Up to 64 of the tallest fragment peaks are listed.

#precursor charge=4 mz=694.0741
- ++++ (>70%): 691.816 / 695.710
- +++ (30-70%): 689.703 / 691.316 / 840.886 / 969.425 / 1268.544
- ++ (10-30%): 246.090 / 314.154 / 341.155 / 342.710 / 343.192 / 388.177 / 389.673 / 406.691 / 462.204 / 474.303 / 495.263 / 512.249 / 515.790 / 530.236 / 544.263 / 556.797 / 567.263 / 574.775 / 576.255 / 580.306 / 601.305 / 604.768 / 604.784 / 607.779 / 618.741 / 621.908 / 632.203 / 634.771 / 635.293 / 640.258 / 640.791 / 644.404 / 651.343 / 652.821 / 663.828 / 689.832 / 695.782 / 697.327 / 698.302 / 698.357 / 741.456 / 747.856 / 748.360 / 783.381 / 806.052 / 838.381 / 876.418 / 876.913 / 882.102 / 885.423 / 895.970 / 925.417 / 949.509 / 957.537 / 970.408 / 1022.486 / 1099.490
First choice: MNLMHAPQVADAILGNQMFTHYDR
Match confidence: 0.90
Mods: none
Theoretical neutral mass: 2772.2934 Da
Precursor mass error: -9.4 ppm
Explained intensity: 34%
Backbone bonds with an ion: 10 of 23
Precursor neutral mass: 2772.267 Da
Specificity: one end was not made by the enzyme
Residues whose order the peaks leave open: M1-N2, L3-A6, P7-V9, G15-Q17, T20-R24
Annotation: 691.316 -> y5 | 838.381 -> y6 | 969.425 -> y7 | 1268.544 -> y10 | 634.771 -> y10^2+ | 747.856 -> y12^2+ | 783.381 -> y13^2+ | 840.886 -> y14^2+ | 876.418 -> y15^2+ | 246.090 -> b2 | 698.302 -> b6 | 1022.486 -> b9 | 604.784 -> b11^2+ | 389.673 -> b7-NH3^2+ | 689.832 -> prec-NH3^4+ | 748.360 -> y12^2+ M+1 | 876.913 -> y15^2+ M+1

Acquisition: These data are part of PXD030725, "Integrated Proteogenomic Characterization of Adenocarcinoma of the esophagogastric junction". The sample is from Homo sapiens. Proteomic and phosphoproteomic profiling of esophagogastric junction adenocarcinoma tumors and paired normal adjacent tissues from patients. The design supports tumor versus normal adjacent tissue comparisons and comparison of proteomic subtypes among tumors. Recorded for this sample: material: esophagogastric junction tissue. Proteolytic enzyme: trypsin. The mass spectrometer was autoflex.